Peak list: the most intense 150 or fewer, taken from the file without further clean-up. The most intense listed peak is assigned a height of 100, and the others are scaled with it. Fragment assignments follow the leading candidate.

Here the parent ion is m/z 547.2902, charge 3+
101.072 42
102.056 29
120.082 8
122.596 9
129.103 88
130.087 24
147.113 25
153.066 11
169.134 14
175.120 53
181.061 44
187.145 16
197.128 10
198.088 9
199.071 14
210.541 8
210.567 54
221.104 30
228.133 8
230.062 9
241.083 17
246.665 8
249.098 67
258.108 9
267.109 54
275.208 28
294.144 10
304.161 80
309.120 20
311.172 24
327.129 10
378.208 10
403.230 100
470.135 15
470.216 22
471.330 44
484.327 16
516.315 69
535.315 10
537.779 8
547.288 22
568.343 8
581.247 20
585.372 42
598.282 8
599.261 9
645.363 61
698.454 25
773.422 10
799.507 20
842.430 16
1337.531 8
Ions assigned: y1 +K = 147.113; y2 +K = 275.208; y4 +PV = 471.330; y5 +N = 585.372; y6 +I = 698.454; y7 +T = 799.507; b2 +EH = 267.109; b5 +FGQ = 599.261; y1-H2O = 129.103; y1-NH3 = 130.087; y5-NH3 = 568.343; b2-H2O = 249.098; b5-H2O = 581.247; a1 = 102.056; parent^3+ = 547.288; NPV internal = 311.172; HFGQ internal = 470.216; imm Q = 101.072; imm F = 120.082
Match: EHFGQQNTINPVKK
Assignment confidence: 99%
Modified residues: none
Bonds covered: 8 of 13
From protein: SPbeta prophage-derived uncharacterized protein YopQ (yopQ, O34448)
Location: 269-282

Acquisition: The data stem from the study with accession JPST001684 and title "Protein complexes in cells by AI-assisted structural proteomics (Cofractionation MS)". In terms of species, the sample is from Bacillus subtilis subsp. subtilis str. 168. Experimental condition: strain: 168. Proteolytic enzyme: trypsin. Spectra were acquired on Q Exactive.